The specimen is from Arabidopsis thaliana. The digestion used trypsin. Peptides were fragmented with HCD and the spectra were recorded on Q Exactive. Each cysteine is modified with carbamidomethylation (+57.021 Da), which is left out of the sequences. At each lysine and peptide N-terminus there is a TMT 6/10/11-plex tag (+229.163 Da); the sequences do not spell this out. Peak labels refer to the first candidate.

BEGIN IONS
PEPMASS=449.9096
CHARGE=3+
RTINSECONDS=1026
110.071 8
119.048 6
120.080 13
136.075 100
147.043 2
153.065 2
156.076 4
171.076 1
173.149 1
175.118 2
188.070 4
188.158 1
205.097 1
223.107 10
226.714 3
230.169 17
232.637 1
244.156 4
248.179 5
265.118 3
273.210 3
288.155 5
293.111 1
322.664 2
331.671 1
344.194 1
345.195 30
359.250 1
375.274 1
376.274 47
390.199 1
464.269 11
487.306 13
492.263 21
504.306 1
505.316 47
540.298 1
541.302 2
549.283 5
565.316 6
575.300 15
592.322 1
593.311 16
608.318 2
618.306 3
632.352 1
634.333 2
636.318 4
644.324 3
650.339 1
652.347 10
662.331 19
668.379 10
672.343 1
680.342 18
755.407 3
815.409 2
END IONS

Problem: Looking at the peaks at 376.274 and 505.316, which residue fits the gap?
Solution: A residue mass of 129.043, that of glutamate (E), matches the observed gap of 129.042.

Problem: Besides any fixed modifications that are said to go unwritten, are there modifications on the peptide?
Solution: No modifications to list.

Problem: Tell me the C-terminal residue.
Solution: K, that is, lysine.

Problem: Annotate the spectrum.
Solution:
* 376.274 = y1
* 505.316 = y2
* 668.379 = y3
* 755.407 = y4
* 345.195 = b1
* 492.263 = b2
* 593.311 = b3
* 680.342 = b4
* 359.250 = y1-NH3
* 487.306 = y2-H2O
* 244.156 = y2-H2O²⁺
* 575.300 = b3-H2O
* 662.331 = b4-H2O
* 464.269 = a2
* 565.316 = a3
* 652.347 = a4
* 265.118 = int. YE-CO
* 293.111 = int. YE
* 120.080 = immonium F
* 136.075 = immonium Y
* 230.169 = whole tag

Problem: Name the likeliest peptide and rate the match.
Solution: DFTSYEK, 0.99

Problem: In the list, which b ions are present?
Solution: b1, b2, b3 and b4.